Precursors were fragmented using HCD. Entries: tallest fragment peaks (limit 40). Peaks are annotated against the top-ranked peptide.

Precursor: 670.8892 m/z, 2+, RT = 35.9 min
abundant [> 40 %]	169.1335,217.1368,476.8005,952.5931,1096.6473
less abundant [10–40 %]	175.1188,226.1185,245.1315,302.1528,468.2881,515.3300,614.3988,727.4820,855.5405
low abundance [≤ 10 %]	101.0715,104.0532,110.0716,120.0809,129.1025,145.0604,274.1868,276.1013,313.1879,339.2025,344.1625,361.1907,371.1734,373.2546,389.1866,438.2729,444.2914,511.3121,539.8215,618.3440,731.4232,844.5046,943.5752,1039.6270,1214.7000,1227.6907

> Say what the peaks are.
mz,ion
101.0715,Q immonium
104.0532,M immonium
145.0604,int. GS
175.1188,y1
217.1368,a2
226.1185,int. PQ
245.1315,b2
274.1868,y2
276.1013,int. MGS
302.1528,b3
339.2025,int. PQL
361.1907,a4
371.1734,b4-H2O
373.2546,y3
389.1866,b4
438.2729,int. PQLV
444.2914,y4
468.2881,y9-NH3++
476.8005,y9++
511.3121,y10-H2O++
515.3300,y5
539.8215,y11-H2O++
614.3988,y6
727.4820,y7
855.5405,y8
952.5931,y9
1039.6270,y10
1096.6473,y11
1227.6907,y12

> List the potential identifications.
* LMGSPQLVAAVVR 0.99

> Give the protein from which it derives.
Junction plakoglobin (JUP, P14923), residues 179 to 191.

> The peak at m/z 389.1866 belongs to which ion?
m/z: 389.1866 | Ion: b4 | Description: the first 4 residues (LMGS), charge 1+

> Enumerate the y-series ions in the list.
y1, y2, y3, y4, y5, y6, y7, y8, y9, y10, y11 and y12.